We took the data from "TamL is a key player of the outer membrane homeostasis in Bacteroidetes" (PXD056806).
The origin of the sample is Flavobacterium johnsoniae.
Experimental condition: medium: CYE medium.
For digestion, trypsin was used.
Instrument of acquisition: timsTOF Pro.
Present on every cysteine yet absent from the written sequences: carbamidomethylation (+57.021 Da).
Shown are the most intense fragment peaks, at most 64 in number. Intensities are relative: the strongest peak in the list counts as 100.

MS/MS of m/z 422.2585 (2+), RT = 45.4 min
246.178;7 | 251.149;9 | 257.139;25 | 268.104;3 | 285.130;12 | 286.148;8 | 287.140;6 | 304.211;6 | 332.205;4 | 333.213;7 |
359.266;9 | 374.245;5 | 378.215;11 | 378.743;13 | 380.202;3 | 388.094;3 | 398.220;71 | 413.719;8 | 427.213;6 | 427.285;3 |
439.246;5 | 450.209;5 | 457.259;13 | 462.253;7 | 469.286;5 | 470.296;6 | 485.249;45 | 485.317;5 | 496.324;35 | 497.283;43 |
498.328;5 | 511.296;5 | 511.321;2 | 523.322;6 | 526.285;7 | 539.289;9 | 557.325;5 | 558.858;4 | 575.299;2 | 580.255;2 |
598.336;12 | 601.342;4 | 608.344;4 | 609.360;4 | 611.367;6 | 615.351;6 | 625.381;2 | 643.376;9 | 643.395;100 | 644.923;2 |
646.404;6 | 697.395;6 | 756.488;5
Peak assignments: 246.178 y(2) +VK, 359.266 y(3) +L, 496.324 y(4) +H, 643.395 y(5) +F, 756.488 y(6) +L, 378.743 y(6)++, 485.249 b(4), 598.336 b(5) +L, 697.395 b(6) +V, 457.259 a(4), 398.220 int LFH
Match: SLFHLVK (99%)
Mods: none; Chemical formula: C41H66N10O9; Mass error: +1.2 ppm; Intensity explained: 52%; Peptide ends: one end was not made by the enzyme